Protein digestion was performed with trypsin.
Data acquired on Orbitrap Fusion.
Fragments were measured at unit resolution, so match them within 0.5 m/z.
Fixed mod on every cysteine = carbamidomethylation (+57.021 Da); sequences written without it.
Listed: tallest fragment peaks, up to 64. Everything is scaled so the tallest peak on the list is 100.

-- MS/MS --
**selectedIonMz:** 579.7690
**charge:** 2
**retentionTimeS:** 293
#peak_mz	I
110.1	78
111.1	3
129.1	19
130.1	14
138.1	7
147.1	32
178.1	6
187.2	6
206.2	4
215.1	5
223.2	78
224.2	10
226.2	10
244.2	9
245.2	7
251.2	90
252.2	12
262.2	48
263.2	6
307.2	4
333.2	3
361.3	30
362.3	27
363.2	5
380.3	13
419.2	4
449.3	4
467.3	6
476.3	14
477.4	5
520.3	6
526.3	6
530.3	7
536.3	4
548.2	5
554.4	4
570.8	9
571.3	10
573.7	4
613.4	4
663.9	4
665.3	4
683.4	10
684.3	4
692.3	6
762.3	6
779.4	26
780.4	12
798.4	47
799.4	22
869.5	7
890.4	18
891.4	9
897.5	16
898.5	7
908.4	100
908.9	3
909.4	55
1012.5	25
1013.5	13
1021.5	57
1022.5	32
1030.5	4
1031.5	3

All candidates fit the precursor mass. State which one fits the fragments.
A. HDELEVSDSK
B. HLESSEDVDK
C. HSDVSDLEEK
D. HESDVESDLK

B
b and y ions matched: 5 for A, 17 for B, 6 for C and 3 for D.

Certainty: almost certain
Fragment ions: 129.1 [y1-H2O], 147.1 [y1], 223.2 [a2], 244.2 [y2-H2O], 251.2 [b2], 262.2 [y2], 361.3 [y3], 380.3 [b3], 449.3 [b4-H2O], 467.3 [b4], 476.3 [y4], 477.4 [y4 isotope], 526.3 [a5], 536.3 [b5-H2O], 554.4 [b5], 570.8 [parent-H2O++], 665.3 [b6-H2O], 683.4 [b6], 684.3 [b6 isotope], 692.3 [y6], 762.3 [y7-NH3], 779.4 [y7], 798.4 [b7], 799.4 [b7 isotope], 869.5 [a8], 890.4 [y8-H2O], 897.5 [b8], 898.5 [b8 isotope], 908.4 [y8], 1012.5 [b9], 1013.5 [b9 isotope], 1021.5 [y9], 1022.5 [y9 isotope]